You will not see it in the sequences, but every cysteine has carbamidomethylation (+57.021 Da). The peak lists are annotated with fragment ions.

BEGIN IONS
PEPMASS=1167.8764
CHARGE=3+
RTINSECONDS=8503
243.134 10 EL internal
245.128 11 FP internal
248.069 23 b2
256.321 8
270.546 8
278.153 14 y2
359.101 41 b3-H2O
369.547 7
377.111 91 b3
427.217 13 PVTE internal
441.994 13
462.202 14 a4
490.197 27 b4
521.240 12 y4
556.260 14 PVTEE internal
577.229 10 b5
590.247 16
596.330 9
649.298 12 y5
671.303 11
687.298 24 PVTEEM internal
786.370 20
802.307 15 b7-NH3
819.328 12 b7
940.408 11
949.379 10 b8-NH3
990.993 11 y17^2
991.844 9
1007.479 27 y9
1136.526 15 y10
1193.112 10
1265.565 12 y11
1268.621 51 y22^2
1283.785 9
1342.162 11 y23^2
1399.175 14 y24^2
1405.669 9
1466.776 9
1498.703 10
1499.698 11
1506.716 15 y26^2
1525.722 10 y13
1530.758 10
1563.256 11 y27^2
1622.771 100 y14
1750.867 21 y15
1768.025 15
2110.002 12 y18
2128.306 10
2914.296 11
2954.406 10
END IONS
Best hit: CSELSQNFPVTEEMVKPFLEEGTSLQNEMK
Conf.: 99%
PTMs: only the fixed ones
Molecular formula: C150H237N37O53S3
Matched intensity: 75%
Backbone bonds with an ion: 18 of 29
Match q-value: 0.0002

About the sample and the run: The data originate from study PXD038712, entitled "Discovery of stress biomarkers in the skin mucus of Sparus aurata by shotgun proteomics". Species of origin: Sparus aurata. Conditions of this sample: material: skin mucus; treatment: hypoxia. The protein sample was treated with trypsin for digestion. What were the spectra measured on? Q Exactive.